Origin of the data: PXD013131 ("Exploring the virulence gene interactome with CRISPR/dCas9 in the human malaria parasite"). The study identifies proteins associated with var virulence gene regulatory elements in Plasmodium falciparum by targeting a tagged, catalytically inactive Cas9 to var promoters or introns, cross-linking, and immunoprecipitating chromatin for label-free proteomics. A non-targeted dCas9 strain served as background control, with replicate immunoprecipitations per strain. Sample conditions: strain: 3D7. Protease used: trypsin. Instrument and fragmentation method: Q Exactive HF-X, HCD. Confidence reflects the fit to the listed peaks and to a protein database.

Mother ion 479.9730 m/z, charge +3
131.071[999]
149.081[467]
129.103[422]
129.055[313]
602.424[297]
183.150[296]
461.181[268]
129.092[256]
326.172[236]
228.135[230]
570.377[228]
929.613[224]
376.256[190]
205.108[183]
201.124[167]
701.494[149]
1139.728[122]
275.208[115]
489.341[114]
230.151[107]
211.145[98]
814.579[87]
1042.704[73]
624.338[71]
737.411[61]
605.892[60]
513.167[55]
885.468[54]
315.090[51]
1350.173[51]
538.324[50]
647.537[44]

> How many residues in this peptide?
Number of residues: 13.

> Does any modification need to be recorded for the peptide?
No modifications to list.

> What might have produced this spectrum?
INAPIDLVLLTKK 0.99

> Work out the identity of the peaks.
y1-H2O at 129.10 | y5 at 602.42 | int PID at 326.17 | b2 at 228.14 | y10²⁺ at 570.38 | y8 at 929.61 | y3 at 376.26 | y6 at 701.49 | y2 at 275.21 | y4 at 489.34 | y7 at 814.58 | b6 at 624.34 | y11²⁺ at 605.89 | int PIDLV at 538.32